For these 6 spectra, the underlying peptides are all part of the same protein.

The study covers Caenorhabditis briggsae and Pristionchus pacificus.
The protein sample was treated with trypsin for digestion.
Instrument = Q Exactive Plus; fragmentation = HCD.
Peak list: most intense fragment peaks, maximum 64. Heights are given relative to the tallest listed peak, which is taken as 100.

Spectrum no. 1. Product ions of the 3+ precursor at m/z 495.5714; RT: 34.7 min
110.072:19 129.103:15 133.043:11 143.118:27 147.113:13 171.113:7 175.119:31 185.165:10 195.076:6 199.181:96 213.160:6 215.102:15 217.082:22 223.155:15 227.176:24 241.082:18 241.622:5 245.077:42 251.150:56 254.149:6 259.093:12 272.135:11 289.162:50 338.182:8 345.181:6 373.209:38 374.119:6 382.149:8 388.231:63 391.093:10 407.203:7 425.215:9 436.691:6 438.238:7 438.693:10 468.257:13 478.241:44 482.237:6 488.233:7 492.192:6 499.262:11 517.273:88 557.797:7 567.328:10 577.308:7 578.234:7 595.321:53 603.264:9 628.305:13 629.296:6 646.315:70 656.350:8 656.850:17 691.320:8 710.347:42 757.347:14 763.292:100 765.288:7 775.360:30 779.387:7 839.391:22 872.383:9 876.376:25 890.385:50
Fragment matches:
175.119: y1
289.162: y2
388.231: y3
517.273: y4
646.315: y5
775.360: y6
890.385: y7
251.150: b2
338.182: b3
425.215: b4
595.321: b6
710.347: b7
839.391: b8
272.135: y2-NH3
499.262: y4-H2O
628.305: y5-H2O
629.296: y5-NH3
757.347: y6-H2O
872.383: y7-H2O
436.691: y7-H2O²⁺
407.203: b4-H2O
478.241: b5-H2O
577.308: b6-H2O
223.155: a2
567.328: a6
143.118: int(AV-CO)
171.113: int(AV)
215.102: int(VD)
217.082: int(DE-CO)
241.082: int(EE-H2O)
245.077: int(DE)
259.093: int(EE)
374.119: int(DEE)
110.072: immonium H
Leading candidate: HLSSAVDEEEVNR, secure, 99%

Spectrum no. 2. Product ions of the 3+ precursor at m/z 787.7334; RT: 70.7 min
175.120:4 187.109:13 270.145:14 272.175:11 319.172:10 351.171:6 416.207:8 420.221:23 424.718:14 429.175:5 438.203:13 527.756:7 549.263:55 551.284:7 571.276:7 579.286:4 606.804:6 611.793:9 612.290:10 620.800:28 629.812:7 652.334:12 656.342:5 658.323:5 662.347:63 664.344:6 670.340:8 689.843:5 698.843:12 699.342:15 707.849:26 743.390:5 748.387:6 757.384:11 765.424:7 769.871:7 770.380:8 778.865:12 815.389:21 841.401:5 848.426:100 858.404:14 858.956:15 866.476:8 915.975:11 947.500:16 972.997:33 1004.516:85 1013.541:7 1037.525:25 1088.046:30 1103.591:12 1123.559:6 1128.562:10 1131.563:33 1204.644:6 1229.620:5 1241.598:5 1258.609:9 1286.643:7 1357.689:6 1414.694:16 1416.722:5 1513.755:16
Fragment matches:
175.120: y1
319.172: y3
420.221: y4
549.263: y5
662.347: y6
848.426: y7
424.718: y7²⁺
947.500: y8
1004.516: y9
1103.591: y10
1204.644: y11
858.956: y16²⁺
915.975: y17²⁺
972.997: y18²⁺
1037.525: y19²⁺
1088.046: y20²⁺
1131.563: y21²⁺
187.109: b2
858.404: b8
579.286: b11²⁺
1258.609: b12
629.812: b12²⁺
1357.689: b13
1414.694: b14
707.849: b14²⁺
1513.755: b15
757.384: b15²⁺
416.207: y7-NH3²⁺
743.390: y14-H2O²⁺
270.145: b3-H2O
1241.598: b12-NH3
620.800: b12-H2O²⁺
670.340: b13-H2O²⁺
698.843: b14-H2O²⁺
699.342: b14-NH3²⁺
748.387: b15-H2O²⁺
Leading candidate: VSTENNGRPTTTVGVWIETGSR, secure, 99%

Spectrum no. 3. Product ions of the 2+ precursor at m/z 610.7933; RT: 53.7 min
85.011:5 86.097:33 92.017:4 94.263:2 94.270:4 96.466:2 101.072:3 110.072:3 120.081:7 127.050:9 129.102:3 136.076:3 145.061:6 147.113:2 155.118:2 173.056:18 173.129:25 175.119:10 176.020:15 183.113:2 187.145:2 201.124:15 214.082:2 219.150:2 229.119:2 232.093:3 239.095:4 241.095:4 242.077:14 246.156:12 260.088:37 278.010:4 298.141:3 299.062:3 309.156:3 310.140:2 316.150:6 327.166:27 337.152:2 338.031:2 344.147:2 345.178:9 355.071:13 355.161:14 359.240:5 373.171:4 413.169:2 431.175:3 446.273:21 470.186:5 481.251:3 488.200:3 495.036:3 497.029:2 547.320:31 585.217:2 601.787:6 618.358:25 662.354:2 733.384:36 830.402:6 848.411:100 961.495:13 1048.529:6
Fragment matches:
175.119: y1
246.156: y2
359.240: y3
446.273: y4
547.320: y5
618.358: y6
733.384: y7
848.411: y8
961.495: y9
481.251: y9²⁺
1048.529: y10
173.056: b2
260.088: b3
373.171: b4
488.200: b5
830.402: y8-H2O
242.077: b3-H2O
355.161: b4-H2O
470.186: b5-H2O
585.217: b6-H2O
145.061: a2
232.093: a3
345.178: a4
601.787: p-H2O²⁺
173.129: int(SL-CO)
183.113: int(SL-H2O)
201.124: int(SL)
229.119: int(LD)
298.141: int(DSL-H2O)
316.150: int(DSL)
344.147: int(LDD)
431.175: int(DSLD)
86.097: immonium L/I
Leading candidate: GDSLDDATSIAR, secure, 99%

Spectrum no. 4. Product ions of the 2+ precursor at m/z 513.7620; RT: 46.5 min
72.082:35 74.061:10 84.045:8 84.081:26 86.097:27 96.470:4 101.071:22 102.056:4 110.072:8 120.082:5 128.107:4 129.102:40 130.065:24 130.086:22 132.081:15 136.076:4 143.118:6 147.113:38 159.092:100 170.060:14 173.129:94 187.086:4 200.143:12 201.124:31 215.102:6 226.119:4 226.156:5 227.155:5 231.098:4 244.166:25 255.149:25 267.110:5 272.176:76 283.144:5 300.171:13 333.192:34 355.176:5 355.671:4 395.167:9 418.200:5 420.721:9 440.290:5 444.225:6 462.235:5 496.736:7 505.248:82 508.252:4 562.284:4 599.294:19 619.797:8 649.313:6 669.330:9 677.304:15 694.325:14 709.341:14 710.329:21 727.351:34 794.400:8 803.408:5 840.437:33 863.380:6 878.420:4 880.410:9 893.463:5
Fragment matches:
147.113: y1
333.192: y2
462.235: y3
599.294: y4
727.351: y5
840.437: y6
420.721: y6²⁺
300.171: b2
283.144: b4²⁺
694.325: b5
880.410: b6
129.102: y1-H2O
130.086: y1-NH3
444.225: y3-H2O
709.341: y5-H2O
710.329: y5-NH3
355.176: y5-H2O²⁺
677.304: b5-NH3
863.380: b6-NH3
272.176: a2
505.248: p-NH3²⁺
267.110: int(HE)
395.167: int(QHE)
508.252: int(LQHE)
84.045: immonium E-H2O
84.081: immonium K-NH3
86.097: immonium L/I
101.071: immonium Q
102.056: immonium E
110.072: immonium H
159.092: immonium W
Leading candidate: WLQHEWK, secure, 99%

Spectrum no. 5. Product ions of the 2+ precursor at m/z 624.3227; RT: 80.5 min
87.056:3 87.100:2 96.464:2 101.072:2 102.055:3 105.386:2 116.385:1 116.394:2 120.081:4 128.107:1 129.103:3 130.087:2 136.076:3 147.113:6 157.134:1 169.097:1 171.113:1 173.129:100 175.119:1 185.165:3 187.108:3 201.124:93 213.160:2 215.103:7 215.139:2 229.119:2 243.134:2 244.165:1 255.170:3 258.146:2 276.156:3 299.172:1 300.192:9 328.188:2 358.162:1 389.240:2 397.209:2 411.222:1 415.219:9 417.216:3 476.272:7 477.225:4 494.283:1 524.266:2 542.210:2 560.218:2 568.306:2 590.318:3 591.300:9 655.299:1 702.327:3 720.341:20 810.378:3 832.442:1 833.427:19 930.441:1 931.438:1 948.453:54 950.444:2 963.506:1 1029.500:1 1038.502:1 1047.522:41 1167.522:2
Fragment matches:
147.113: y1
276.156: y2
389.240: y3
476.272: y4
591.300: y5
720.341: y6
833.427: y7
417.216: y7²⁺
948.453: y8
1047.522: y9
524.266: y9²⁺
201.124: b2
300.192: b3
415.219: b4
129.103: y1-H2O
130.087: y1-NH3
258.146: y2-H2O
702.327: y6-H2O
930.441: y8-H2O
397.209: b4-H2O
173.129: a2
185.165: int(LV-CO)
187.108: int(VD-CO)
213.160: int(LV)
215.103: int(VD)
215.139: int(IE-CO)
229.119: int(DI)
243.134: int(IE)
328.188: int(LVD)
358.162: int(DIE)
102.055: immonium E
931.438: y8-H2O M+1
Leading candidate: SLVDIEDSLEK, secure, 99%

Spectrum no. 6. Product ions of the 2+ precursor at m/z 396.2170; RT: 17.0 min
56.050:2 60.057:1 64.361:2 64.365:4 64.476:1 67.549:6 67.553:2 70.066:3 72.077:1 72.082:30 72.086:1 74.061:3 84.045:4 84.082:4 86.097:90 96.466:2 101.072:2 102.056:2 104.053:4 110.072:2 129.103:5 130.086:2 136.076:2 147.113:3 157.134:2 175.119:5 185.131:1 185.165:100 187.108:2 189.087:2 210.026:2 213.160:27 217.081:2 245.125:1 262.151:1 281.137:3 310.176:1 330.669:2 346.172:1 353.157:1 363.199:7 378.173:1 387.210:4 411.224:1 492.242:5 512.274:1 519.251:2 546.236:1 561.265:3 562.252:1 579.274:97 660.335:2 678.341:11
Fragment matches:
175.119: y1
262.151: y2
363.199: y3
492.242: y4
579.274: y5
678.341: y6
213.160: b2
245.125: y2-NH3
346.172: y3-NH3
561.265: y5-H2O
562.252: y5-NH3
281.137: y5-H2O²⁺
660.335: y6-H2O
330.669: y6-H2O²⁺
411.224: b4-H2O
512.274: b5-H2O
185.165: a2
387.210: p-H2O²⁺
187.108: int(VS)
189.087: int(TS)
217.081: int(SE)
72.082: immonium V
74.061: immonium T
84.045: immonium E-H2O
86.097: immonium L/I
102.056: immonium E
Leading candidate: LVSETSR, secure, 99%

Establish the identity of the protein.
Ucr-1 (WBGene00111182, A0A2A6CQV5, Pristionchus pacificus).

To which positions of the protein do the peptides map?
VSTENNGRPTTTVGVWIETGSR (45-66), LVSETSR (106-112), GDSLDDATSIAR (331-342), WLQHEWK (343-349), HLSSAVDEEEVNR (350-362), SLVDIEDSLEK (397-407).

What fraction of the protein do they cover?
Residues covered: 72; residues in the protein: 452; coverage: 16%.